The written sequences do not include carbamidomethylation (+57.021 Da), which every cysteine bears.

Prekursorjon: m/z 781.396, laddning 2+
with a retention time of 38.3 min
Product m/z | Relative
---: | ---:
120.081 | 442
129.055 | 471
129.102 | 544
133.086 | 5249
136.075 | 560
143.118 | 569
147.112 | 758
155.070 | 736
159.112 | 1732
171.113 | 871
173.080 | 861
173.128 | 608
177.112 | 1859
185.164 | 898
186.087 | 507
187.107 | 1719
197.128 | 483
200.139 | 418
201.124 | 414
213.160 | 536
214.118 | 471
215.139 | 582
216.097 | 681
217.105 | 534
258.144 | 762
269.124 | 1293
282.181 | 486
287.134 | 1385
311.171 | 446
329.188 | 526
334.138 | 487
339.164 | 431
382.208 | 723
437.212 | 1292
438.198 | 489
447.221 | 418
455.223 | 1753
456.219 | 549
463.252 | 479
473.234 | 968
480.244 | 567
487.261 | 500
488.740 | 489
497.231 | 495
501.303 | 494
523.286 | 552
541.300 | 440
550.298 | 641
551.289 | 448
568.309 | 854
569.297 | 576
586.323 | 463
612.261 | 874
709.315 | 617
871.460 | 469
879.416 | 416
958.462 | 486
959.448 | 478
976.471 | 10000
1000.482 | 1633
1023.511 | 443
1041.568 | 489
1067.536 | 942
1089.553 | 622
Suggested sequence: SVANTIPGINDDFAK
Probability: 99%
Modified residues: none | Theoretical neutral mass: 1560.7784 Da | Bond coverage: 8 of 14 | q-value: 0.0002 | Residues the ladder does not order: S1-V2, N4-T5, G8-I9, N10-D11, D12-A14
Peak identities:
  120.081 imm F
  129.102 y1-H2O+
  143.118 internal VA-CO
  147.112 y1+
  159.112 a2+
  171.113 internal VA
  186.087 internal AN
  187.107 b2+
  197.128 internal TI-H2O
  200.139 y2-H2O+
  201.124 y2-NH3+
  215.139 internal TI
  216.097 internal NT
  258.144 b3+
  269.124 internal ANT-H2O
  287.134 internal ANT
  334.138 internal DFA
  382.208 internal PGIN
  455.223 b5-H2O+
  473.234 b5+
  480.244 y4+
  488.740 y9++
  497.231 internal PGIND
  568.309 b6-H2O+
  569.297 b6-NH3+
  586.323 b6+
  612.261 internal PGINDD
  709.315 y6+
  879.416 y8+
  958.462 y9-H2O+
  959.448 y9-NH3+
  976.471 y9+
  1089.553 y10+

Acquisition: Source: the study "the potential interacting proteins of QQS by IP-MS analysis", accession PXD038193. The sample derives from Arabidopsis thaliana. Conditions of this sample: material: anthers; time: flower stage 12-15; genotype: wild type; extract: anti-FLAG immunoprecipitation. Proteolytic enzyme: trypsin. Peptides were fragmented with HCD and the spectra were recorded on LTQ.